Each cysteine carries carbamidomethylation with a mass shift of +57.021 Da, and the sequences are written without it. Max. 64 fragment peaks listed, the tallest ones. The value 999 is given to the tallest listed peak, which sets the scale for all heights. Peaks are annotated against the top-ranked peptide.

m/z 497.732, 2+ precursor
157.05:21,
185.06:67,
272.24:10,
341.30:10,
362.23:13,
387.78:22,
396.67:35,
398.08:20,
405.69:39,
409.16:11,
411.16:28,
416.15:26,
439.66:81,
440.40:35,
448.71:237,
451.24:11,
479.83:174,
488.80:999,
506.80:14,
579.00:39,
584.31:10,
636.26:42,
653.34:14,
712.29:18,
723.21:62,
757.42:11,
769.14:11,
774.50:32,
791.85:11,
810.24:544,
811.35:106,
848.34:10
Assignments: [(411.16, "y3 +S[+79.9663]PK"), (636.26, "y6 +GPA"), (810.24, "y8 +SS"), (405.69, "y8 2+"), (185.06, "b2 +AL"), (416.15, "b5 +SSG"), (848.34, "b9"), (712.29, "y8-H3PO4"), (396.67, "y8-H2O 2+"), (398.08, "b5-H2O"), (653.34, "b8-H3PO4"), (157.05, "a2"), (448.71, "p-H3PO4 2+"), (488.80, "p-H2O 2+"), (811.35, "y8 isotope")]
Peptide matches:
  ALSSGPAS[+79.9663]PK 99%
Modifications: phosphorylation on S8; Explained intensity: 80%; Bond coverage: 5 of 9; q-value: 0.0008; Species: Mus musculus; Neutral mass: 993.449 Da

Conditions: The sample derives from Mus musculus. Sample conditions: run type: fraction series; material: testis; extract: phosphopeptides, SCX-IMAC enrichment; fraction: 5. Peptides were generated by digestion with trypsin. Data were collected with CID fragmentation on LTQ Orbitrap. Low-resolution MS/MS; allow 0.5 m/z on fragment masses.